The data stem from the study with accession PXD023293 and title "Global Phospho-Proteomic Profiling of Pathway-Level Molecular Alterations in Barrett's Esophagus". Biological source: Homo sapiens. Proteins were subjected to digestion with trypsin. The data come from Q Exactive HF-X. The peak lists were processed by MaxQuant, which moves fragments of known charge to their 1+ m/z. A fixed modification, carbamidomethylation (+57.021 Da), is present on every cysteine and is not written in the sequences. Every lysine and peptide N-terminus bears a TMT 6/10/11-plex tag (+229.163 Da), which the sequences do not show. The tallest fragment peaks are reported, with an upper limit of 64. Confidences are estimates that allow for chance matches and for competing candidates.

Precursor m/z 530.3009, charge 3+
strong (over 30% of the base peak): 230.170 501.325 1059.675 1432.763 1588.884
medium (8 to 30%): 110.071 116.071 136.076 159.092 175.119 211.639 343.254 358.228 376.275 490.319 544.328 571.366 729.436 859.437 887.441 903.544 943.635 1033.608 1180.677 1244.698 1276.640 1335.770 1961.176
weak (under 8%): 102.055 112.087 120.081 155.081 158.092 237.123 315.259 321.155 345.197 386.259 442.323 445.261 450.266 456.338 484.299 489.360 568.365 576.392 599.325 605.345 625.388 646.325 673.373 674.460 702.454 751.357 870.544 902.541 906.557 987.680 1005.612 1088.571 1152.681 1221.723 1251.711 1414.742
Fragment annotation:
- 175.119: y1
- 887.441: y7
- 1244.698: y8
- 345.197: b1
- 702.454: b2
- 870.544: b4
- 1033.608: b5
- 1180.677: b6
- 1251.711: b7
- 158.092: y1-NH3
- 321.155: y2-NH3
- 674.460: a2
- 1005.612: a5
- 1152.681: a6
- 1588.884: precursor
- 112.087: imm(R-NH3)
- 120.081: imm(F)
- 136.076: imm(Y)
- 230.170: tag ion
Peptide candidates:
1. DKPAYFAYR (prob. 0.99)
Modified residues: only the fixed ones; Chemical formula: C70[13C]8H115N15[15N]2O18; Precursor mass error: -0.4 ppm; From protein: Annexin A10 (ANXA10, Q9UJ72); Residues: 247-255; Observed mass: 1587.881 Da